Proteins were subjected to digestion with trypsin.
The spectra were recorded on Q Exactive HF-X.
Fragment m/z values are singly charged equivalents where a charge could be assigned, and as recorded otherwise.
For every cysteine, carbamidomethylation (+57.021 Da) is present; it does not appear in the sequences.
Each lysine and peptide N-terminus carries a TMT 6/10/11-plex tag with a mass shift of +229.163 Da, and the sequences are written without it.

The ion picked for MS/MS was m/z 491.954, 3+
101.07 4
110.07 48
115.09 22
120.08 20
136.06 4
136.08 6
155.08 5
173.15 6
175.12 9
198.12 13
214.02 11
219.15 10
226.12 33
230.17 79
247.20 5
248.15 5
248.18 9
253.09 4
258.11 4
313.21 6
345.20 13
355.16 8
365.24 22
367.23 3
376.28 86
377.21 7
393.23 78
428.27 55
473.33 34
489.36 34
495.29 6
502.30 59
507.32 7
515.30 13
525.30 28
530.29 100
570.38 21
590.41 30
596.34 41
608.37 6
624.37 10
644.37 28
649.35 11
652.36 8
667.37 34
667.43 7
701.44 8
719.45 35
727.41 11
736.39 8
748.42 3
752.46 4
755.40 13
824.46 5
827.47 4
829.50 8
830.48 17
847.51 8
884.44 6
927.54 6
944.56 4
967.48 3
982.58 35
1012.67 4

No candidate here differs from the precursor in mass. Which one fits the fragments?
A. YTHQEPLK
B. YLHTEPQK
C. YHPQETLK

Choice C (YHPQETLK).

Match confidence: 99%
Fragment matches: b2 (530.29) | y1 (376.28) | tag ion (230.17) | b1 (393.23) | a2 (502.30) | imm(H) (110.07) | y4 (719.45) | y2 (489.36) | internal-PQ (226.12) | y3 (590.41) | a1 (365.24) | y5-17 (830.48) | internal-PQ-28 (198.12) | b4 (755.40) | a4 (727.41) | y5-18 (829.50) | internal-PQE (355.16) | y5 (847.51) | y4-18 (701.44) | y6-17 (927.54) | b5 (884.44) | imm(Y) (136.08) | imm(Q) (101.07) | internal-QE (258.11) | y6 (944.56) | b6-18 (967.48)